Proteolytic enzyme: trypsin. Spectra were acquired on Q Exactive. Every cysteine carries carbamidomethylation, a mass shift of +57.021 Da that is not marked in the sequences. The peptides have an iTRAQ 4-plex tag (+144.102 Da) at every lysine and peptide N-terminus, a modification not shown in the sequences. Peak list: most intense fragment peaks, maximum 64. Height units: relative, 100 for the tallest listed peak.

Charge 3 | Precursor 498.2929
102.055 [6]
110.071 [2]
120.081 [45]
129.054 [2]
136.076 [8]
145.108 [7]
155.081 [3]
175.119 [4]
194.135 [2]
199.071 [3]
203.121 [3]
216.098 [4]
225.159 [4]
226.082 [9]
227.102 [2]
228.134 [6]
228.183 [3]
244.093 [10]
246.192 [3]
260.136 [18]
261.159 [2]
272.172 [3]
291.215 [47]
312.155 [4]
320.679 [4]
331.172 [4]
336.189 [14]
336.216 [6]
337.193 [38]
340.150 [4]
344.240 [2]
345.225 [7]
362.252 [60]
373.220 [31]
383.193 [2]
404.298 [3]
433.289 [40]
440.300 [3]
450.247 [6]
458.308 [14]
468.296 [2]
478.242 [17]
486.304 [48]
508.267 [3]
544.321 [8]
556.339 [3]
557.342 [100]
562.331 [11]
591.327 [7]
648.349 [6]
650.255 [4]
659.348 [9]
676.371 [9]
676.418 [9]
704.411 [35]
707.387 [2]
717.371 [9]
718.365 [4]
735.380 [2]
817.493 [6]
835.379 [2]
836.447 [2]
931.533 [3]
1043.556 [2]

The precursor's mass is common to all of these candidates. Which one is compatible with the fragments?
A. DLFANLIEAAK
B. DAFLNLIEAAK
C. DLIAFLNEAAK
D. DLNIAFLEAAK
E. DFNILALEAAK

Answer: C, DLIAFLNEAAK.

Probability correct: 0.99
Marked peaks:
102.055 → Imm-E
120.081 → Imm-F
145.108 → intact tag
216.098 → int(NE-CO)
226.082 → int(NE-H2O)
228.134 → int(LN)
244.093 → int(NE)
260.136 → b1
261.159 → int(FL)
291.215 → y1
344.240 → y2-H2O
345.225 → a2
362.252 → y2
373.220 → b2
433.289 → y3
458.308 → a3
468.296 → b3-H2O
486.304 → b3
544.321 → y4-H2O
557.342 → b4
562.331 → y4
659.348 → y5-NH3
676.371 → y5
676.418 → a5
704.411 → b5
817.493 → b6
931.533 → b7
1043.556 → b8-NH3